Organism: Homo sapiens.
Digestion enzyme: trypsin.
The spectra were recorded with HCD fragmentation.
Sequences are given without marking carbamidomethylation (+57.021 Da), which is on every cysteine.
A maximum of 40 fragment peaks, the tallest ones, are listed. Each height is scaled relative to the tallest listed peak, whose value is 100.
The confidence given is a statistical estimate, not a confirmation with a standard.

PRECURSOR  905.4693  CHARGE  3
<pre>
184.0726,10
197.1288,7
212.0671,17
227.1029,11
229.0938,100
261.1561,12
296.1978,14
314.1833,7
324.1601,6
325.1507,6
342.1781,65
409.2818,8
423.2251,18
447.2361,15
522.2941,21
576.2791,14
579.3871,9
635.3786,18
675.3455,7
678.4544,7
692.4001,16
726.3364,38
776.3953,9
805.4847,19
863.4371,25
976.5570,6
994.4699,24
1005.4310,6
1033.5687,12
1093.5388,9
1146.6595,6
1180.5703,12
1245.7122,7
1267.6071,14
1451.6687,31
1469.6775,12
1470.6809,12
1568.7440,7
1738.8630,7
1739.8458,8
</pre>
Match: NNIPEPVVIGIVW[+15.9949]SSVMSTVEWNK, high, 99%
PTMs: oxidation on W13; Molecular formula: C123H192N30O37S; Precursor mass error: +2.8 ppm; Bonds covered: 15 of 23; From protein: eIF5-mimic protein 2 (BZW1, Q7L1Q6); Organism: Homo sapiens; Precursor neutral mass: 2713.386 Da; Order not fixed by the main ion series: P4-I9, M17-S18, N23-K24
Peak annotations: b2 = 229.0938; b3 = 342.1781; y12-H2O²⁺ = 726.3364; y12-H2O = 1451.6687; y8 = 994.4699; internal-PEPVV = 522.2941; internal-PEPV = 423.2251; internal-PEPVVI = 635.3786; b2-NH3 = 212.0671; y3 = 447.2361; y4 = 576.2791; y11 = 1267.6071; internal-PVV = 296.1978; y10 = 1180.5703; y12 13C = 1470.6809; y12 = 1469.6775; y2 = 261.1561; b10 = 1033.5687; internal-PE = 227.1029; y9 = 1093.5388; y6 = 776.3953; internal-PVVIGI = 579.3871; internal-PVVI = 409.2818; y5 = 675.3455; internal-PV = 197.1288; y13 = 1568.7440; y15 = 1738.8630; a3 = 314.1833; b3-NH3 = 325.1507; b11 = 1146.6595; b9 = 976.5570